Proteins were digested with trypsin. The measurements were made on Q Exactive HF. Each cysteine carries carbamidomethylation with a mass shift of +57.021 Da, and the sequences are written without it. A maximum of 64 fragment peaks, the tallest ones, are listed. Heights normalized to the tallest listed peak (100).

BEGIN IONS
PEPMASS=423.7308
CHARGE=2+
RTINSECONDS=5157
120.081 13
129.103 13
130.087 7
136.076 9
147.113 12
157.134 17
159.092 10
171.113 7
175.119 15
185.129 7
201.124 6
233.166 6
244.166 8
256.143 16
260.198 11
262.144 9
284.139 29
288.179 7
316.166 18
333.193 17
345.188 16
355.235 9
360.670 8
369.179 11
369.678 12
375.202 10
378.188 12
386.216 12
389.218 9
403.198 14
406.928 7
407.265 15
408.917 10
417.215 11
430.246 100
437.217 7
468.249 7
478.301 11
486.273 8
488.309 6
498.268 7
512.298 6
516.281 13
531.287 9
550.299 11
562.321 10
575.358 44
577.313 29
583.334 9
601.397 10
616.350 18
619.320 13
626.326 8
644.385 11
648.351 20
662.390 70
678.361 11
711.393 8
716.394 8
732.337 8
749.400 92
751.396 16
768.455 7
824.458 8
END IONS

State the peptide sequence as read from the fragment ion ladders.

Precursor m/z 423.7308 at 2+ works out to 845.447 Da neutral mass.

The y series goes from the C-terminus, and its starting value is water plus a proton (19.018):
y1 147.113: +128.095 = K
y2 333.193: +186.080 = W
y3 430.246: +97.053 = P
y4 577.313: +147.067 = F
y5 648.351: +71.038 = A
y6 749.400: +101.049 = T
From the last y ion up to MH+: 97.05 = P

Peptide match PTAFPWK; calc. mass 845.444 Da.

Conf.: firm
Explained peaks: y1 at 147.11, y2 at 333.19, y3 at 430.25, y4 at 577.31, y5 at 648.35, y6 at 749.40, y6++ at 375.20, b4 at 417.22, y1-H2O at 129.10, y1-NH3 at 130.09, y2-NH3 at 316.17, a2 at 171.11, a4 at 389.22, immonium F at 120.08, immonium W at 159.09